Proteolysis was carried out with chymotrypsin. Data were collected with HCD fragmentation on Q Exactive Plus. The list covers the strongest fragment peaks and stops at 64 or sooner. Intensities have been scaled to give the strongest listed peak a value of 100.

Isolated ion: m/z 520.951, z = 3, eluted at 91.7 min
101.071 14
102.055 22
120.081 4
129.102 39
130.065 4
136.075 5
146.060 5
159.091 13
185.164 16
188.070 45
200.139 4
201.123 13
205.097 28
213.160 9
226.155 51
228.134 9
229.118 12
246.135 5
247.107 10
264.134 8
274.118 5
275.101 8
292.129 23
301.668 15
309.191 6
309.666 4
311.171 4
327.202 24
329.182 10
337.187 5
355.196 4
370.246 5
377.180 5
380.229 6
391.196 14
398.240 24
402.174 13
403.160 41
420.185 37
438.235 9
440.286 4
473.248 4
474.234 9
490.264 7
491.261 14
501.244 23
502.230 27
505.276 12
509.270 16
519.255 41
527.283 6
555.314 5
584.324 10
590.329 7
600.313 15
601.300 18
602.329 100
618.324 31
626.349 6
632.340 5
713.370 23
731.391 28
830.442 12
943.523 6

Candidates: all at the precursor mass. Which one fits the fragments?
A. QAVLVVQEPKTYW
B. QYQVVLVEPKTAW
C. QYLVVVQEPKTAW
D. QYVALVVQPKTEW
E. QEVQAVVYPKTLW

The peptide is QYQVVLVEPKTAW (B). Ion types: b and y; matched: 1 for A, 11 for B, 6 for C, 3 for D and 1 for E.

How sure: 0.99
Annotated peaks:
- 101.07: a1
- 102.06: imm. E
- 136.08: imm. Y
- 159.09: imm. W
- 185.16: int(VL-CO)
- 200.14: int(QV-CO)
- 201.12: int(VE-CO)
- 205.10: y1
- 213.16: int(VL)
- 226.16: int(PK)
- 228.13: int(QV)
- 229.12: int(VE)
- 264.13: a2
- 274.12: b2-H2O
- 275.10: b2-NH3
- 292.13: b2
- 301.67: y5^2
- 327.20: int(QVV)
- 337.19: int(EPK-H2O)
- 355.20: int(EPK)
- 377.18: y3
- 391.20: int(YQV)
- 398.24: int(PKTA)
- 402.17: b3-H2O
- 403.16: b3-NH3
- 420.19: b3
- 440.29: int(QVVL)
- 490.26: int(YQVV)
- 491.26: a4
- 501.24: b4-H2O
- 502.23: b4-NH3
- 505.28: y4
- 519.26: b4
- 584.32: y5-H2O
- 590.33: a5
- 600.31: b5-H2O
- 601.30: b5-NH3
- 602.33: y5
- 618.32: b5
- 830.44: y7
- 943.52: y8